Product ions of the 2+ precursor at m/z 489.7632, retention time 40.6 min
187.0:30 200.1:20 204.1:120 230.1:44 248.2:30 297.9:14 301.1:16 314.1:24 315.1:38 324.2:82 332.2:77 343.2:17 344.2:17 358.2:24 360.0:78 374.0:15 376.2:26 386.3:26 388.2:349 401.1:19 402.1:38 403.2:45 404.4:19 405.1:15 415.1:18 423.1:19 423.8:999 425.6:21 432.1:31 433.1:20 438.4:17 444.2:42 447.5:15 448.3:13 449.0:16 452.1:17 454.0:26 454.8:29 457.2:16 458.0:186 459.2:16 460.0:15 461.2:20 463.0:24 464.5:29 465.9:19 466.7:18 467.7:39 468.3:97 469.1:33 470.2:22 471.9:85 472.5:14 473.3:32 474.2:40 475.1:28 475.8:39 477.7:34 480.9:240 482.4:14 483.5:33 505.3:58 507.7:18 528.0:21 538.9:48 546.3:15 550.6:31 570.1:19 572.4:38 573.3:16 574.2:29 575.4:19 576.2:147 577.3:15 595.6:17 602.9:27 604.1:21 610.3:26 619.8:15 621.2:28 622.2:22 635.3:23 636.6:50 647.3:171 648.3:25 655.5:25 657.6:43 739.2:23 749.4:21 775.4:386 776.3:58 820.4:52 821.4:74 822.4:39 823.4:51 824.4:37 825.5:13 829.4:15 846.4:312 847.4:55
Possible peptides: {"[TMT6plex]-QFAAQAN": 0.99}
Modifications: a TMT 6/10/11-plex tag on the N-terminus | Measured neutral mass: 977.512 Da | Order not fixed by the main ion series: none
Labelled peaks: 204.1 [y2], 332.2 [y3], 403.2 [y4], 474.2 [y5], 621.2 [y6], 358.2 [b1], 505.3 [b2], 576.2 [b3], 647.3 [b4], 775.4 [b5], 846.4 [b6], 187.0 [y2-NH3], 314.1 [y3-H2O], 315.1 [y3-NH3], 480.9 [precursor-H2O^2], 577.3 [b3 isotope], 648.3 [b4 isotope], 776.3 [b5 isotope], 847.4 [b6 isotope]

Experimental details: Derived from Mus musculus. Whole eyes minus lens; reduction, alkylation, ethanol-chloroform precipitation, trypsin digestion, TMT11 labelling, pooled, high-pH reversed-phase fractionation into 12 fractions, SPS-MS3 on Orbitrap Fusion Lumos. Protein cleavage by trypsin. For these measurements the instrument was Orbitrap Fusion Lumos and fragmentation was done by CID. Fragments were measured at unit resolution, so match them within 0.5 m/z.